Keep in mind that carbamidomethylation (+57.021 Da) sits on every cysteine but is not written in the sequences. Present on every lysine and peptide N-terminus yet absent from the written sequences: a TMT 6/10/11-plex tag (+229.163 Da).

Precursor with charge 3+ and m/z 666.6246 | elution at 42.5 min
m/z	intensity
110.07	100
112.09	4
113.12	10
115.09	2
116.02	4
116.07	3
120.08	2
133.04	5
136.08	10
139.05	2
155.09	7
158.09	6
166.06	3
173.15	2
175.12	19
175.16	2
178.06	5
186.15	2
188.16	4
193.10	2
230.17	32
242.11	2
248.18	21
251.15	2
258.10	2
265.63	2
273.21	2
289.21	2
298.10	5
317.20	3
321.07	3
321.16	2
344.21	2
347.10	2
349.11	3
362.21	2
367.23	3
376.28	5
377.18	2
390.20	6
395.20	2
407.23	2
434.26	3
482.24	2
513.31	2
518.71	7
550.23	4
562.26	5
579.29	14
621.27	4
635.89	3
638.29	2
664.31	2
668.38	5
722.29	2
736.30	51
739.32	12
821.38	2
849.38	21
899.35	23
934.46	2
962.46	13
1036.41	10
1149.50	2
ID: CCADLLHCCPSGYR
Confidence: high, 99%
Mods: only the fixed ones | Calculated monoisotopic mass: 1996.8579 Da | Mass error: -3.0 ppm | Matched intensity: 77% | Bonds covered: 12 of 13 | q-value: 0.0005 | Residues whose order the peaks leave open: G12-Y13
Ions assigned:
110.07	100	H immonium
112.09	4	R-NH3 immonium
113.12	10	?
115.09	2	?
116.02	4	?
116.07	3	?
120.08	2	?
133.04	5	C(cam) immonium
136.08	10	Y immonium
139.05	2	?
155.09	7	?
158.09	6	y1-NH3
166.06	3	?
173.15	2	?
175.12	19	y1
175.16	2	?
178.06	5	?
186.15	2	?
188.16	4	?
193.10	2	?
230.17	32	intact tag
242.11	2	int(PSG)
248.18	21	?
251.15	2	int(LH)
258.10	2	?
265.63	2	?
273.21	2	?
289.21	2	?
298.10	5	int(HC)
317.20	3	?
321.07	3	int(CC)
321.16	2	y2-NH3
344.21	2	?
347.10	2	int(CAD)
349.11	3	?
362.21	2	a1
367.23	3	?
376.28	5	?
377.18	2	?
390.20	6	b1
395.20	2	y3
407.23	2	?
434.26	3	?
482.24	2	y4
513.31	2	?
518.71	7	y8^2
550.23	4	b2
562.26	5	y5-NH3
579.29	14	y5
621.27	4	b3
635.89	3	?
638.29	2	?
664.31	2	?
668.38	5	?
722.29	2	y6-NH3
736.30	51	b4
739.32	12	y6
821.38	2	a5
849.38	21	b5
899.35	23	y7
934.46	2	a6
962.46	13	b6
1036.41	10	y8
1149.50	2	y9

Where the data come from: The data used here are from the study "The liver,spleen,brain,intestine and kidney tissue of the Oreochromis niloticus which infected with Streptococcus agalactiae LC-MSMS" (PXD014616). Organism(s): Oreochromis niloticus niloticus. The sample: fraction: 10. Protease used: trypsin. The instrument in this experiment was Q Exactive; ions were fragmented by HCD.